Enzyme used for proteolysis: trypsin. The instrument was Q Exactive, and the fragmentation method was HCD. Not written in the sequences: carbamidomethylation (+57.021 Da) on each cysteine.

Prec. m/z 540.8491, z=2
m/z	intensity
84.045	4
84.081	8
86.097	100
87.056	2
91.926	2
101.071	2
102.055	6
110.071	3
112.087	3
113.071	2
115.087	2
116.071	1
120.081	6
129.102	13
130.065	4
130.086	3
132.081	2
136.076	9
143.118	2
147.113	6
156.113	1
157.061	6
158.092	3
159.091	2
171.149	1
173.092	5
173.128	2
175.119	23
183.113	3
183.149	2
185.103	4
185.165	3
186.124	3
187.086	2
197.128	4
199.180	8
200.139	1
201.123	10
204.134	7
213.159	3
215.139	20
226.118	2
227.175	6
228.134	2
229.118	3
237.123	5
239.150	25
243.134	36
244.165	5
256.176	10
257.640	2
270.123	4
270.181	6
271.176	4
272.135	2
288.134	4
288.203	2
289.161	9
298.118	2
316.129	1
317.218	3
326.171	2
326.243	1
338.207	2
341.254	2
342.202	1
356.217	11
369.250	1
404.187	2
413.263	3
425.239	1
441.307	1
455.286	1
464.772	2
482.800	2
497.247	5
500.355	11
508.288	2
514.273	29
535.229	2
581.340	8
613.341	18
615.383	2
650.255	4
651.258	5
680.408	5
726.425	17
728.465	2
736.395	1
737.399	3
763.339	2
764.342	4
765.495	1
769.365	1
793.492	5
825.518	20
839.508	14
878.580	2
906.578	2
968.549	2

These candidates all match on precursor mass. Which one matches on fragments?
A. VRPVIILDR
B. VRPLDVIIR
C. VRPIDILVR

B, namely VRPLDVIIR. Looking at matched b and y ions, we get 6 for A, 12 for B and 9 for C.

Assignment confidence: 0.99
Peak annotations: {"y1 +R": 175.119, "y2 +I": 288.203, "y4 +VI": 500.355, "y5 +D": 615.383, "y6 +L": 728.465, "y7 +P": 825.518, "y7 2+": 413.263, "b2 +VR": 256.176, "b5 +PLD": 581.340, "b6 +V": 680.408, "b7 +I": 793.492, "b8 +I": 906.578, "y1-NH3": 158.092, "y2-NH3": 271.176, "y8-NH3 2+": 482.800, "b2-NH3": 239.150, "a7": 765.495, "a8": 878.580, "internal PLD": 326.171, "internal VII": 326.243, "internal PLDV": 425.239, "imm(L/I)": 86.097, "imm(R-NH3)": 112.087}